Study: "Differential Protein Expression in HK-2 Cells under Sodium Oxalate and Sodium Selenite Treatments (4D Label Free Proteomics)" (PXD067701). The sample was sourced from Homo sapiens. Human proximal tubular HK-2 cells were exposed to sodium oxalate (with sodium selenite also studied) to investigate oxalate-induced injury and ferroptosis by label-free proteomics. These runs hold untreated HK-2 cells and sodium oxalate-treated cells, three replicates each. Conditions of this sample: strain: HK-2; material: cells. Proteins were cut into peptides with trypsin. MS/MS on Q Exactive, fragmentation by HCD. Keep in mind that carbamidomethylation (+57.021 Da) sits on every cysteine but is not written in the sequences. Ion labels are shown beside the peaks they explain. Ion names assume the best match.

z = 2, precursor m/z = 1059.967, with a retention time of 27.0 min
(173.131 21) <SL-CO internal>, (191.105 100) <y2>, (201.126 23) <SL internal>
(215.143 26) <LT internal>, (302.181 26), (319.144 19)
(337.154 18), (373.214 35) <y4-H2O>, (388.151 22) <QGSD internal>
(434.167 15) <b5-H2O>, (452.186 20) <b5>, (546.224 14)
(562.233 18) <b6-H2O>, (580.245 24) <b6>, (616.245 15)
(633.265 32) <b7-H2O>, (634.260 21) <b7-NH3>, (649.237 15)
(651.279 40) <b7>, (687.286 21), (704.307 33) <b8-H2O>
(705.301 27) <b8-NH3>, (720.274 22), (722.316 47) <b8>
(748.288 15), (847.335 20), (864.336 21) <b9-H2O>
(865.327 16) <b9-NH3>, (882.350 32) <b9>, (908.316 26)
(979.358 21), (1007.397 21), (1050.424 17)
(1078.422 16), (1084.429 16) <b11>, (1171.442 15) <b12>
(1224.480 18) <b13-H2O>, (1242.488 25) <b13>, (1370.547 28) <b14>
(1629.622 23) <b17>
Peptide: GGSYSQAACSDSAQGSDVSLTA (0.90)
Modified residues: only the fixed ones
Theoretical neutral mass: 2117.8808 Da
Intensity explained: 71%
Bond coverage: 11 of 21
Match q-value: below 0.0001
Protein: HLA class I histocompatibility antigen, B alpha chain (HLA-B, P01889)
Location: 341-362
Species: Homo sapiens
Measured neutral mass: 2117.919 Da
Stretches of unproven order: G1-S5, S10-D11, G15-D17, V18-L20, T21-A22